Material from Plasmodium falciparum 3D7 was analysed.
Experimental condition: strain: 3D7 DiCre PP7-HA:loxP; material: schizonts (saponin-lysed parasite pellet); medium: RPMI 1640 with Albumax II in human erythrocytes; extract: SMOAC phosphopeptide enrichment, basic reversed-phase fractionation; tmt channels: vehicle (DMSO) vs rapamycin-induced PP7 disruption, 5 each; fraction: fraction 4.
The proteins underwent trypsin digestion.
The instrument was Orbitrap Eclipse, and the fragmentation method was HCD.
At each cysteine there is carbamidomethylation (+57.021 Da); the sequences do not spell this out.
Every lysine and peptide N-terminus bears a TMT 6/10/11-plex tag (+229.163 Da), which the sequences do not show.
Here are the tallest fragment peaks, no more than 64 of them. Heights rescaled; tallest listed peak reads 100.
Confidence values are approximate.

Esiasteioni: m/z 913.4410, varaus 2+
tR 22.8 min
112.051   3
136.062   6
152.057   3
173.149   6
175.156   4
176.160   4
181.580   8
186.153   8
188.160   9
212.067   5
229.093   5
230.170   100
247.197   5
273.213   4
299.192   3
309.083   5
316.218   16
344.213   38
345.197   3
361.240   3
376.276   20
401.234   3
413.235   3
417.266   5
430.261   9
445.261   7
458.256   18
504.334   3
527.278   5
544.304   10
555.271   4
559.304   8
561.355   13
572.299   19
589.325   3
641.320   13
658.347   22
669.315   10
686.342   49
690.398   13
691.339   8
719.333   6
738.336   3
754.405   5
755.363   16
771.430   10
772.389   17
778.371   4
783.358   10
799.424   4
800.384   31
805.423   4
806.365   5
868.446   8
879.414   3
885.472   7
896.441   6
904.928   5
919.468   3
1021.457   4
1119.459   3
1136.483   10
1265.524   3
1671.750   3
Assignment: NTNCSTNDEGQK
ID confidence: confident, 99%
Next best: -
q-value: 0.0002 | Protein match: Alanine--tRNA ligase (PF3D7_1367700, Q8ID31) | Residues: 375-386 | Observed mass: 1824.867 Da | Residues whose order the peaks leave open: none
Fragment matches: cleaved tag at 230.170; a1 at 316.218; b1 at 344.213; y1 at 376.276; a2 at 417.266; b2 at 445.261; y2 at 504.334; b3 at 559.304; y3 at 561.355; y4 at 690.398; a4 at 691.339; b4 at 719.333; a5 at 778.371; y5 at 805.423; b5 at 806.365; parent-NH3^2+ at 904.928; y6 at 919.468; b7 at 1021.457; b8-NH3 at 1119.459; b8 at 1136.483; b9 at 1265.524